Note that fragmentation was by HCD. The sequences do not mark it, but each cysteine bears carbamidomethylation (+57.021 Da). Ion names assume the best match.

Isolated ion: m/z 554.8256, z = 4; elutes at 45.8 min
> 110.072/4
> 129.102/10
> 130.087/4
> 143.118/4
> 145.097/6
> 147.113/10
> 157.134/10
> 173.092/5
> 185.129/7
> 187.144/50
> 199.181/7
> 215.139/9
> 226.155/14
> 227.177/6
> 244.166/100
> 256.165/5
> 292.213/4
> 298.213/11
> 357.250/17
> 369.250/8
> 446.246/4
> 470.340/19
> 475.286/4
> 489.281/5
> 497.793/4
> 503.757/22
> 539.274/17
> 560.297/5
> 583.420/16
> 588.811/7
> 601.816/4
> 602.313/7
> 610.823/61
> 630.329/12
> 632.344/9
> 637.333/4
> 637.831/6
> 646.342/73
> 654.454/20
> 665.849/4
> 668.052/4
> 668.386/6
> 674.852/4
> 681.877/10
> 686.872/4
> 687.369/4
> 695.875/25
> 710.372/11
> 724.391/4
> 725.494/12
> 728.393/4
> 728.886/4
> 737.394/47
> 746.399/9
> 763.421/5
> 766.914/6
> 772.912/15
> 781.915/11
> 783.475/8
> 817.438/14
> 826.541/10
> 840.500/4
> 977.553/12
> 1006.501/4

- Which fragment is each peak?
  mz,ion
147.113,y1 +K
244.166,y2 +P
357.250,y3 +I
470.340,y4 +L
583.420,y5 +L
292.213,y5(2+)
725.494,y7 +AA
826.541,y8 +T
654.454,b6
610.823,b11(2+)
646.342,b12(2+) +A
695.875,b13(2+) +V
746.399,b14(2+) +T
781.915,b15(2+) +A
817.438,b16(2+) +A
129.102,y1-18
130.087,y1-17
226.155,y2-18
602.313,b11-17(2+)
637.831,b12-17(2+)
686.872,b13-18(2+)
687.369,b13-17(2+)
737.394,b14-18(2+)
772.912,b15-18(2+)
145.097,int. TA-28
157.134,int. AL-28
173.092,int. TA
185.129,int. AL
199.181,int. LL-28
227.177,int. LL
256.165,int. AAL
298.213,int. ALL
369.250,int. AALL
110.072,Imm-H

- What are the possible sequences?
  * VLLSKIEGHQDAVTAALLIPK, probability 90%

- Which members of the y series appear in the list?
  y1, y2, y3, y4, y5, y7 and y8.

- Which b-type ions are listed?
  b6, b11, b12, b13, b14, b15 and b16.

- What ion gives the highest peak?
  At m/z 244.166: y2, corresponding to the last 2 residues (PK), charge 1+.

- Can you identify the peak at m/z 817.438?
  It is b16(2+) at m/z 817.438: the first 16 residues (VLLSKIEGHQDAVTAA), charge 2+.